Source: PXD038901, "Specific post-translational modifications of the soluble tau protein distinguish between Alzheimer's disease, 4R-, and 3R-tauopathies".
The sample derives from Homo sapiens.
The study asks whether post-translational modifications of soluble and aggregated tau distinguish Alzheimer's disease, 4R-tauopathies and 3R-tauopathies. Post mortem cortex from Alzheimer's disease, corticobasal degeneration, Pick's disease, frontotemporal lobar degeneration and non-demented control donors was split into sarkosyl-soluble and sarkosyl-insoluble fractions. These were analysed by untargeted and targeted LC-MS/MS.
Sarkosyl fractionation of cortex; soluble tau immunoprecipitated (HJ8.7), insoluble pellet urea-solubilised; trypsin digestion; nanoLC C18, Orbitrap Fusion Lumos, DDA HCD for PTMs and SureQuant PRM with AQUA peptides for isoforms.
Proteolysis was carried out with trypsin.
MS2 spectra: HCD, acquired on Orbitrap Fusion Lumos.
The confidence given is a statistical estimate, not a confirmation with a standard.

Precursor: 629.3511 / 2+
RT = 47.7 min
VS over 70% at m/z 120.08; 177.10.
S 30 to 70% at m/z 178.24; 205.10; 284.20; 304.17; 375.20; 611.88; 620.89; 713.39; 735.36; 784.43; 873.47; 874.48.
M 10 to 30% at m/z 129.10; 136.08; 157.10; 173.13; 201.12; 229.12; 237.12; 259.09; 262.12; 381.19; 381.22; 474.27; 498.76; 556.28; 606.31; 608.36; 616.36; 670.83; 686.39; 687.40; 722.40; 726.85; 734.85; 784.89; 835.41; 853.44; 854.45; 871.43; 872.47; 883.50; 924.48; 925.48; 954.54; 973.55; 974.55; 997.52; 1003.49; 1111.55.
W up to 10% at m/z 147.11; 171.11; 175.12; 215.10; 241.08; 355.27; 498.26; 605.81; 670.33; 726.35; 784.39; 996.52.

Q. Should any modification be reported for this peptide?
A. The answer is yes: carbamylation on the N-terminus.

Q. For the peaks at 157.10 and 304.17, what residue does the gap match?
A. The gap comes to 147.07. The residue that fits is phenylalanine (F), residue mass 147.07.

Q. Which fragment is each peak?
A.
y1 147.11
y6 713.39
y7 784.43
y8 883.50
y9 954.54
b1 157.10
b2 304.17
b3 375.20
b4 474.27
a1 129.10
immonium F 120.08

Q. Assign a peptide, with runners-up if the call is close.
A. (carb)-LFAVAPNQNLK
Reliability: probable

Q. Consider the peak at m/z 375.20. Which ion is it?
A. Ion b3 is the peak at m/z 375.20: the first 3 residues (LFA), charge 1+.

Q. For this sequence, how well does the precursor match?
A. The m/z should be 629.3511 in theory, so the error is -0.1 ppm.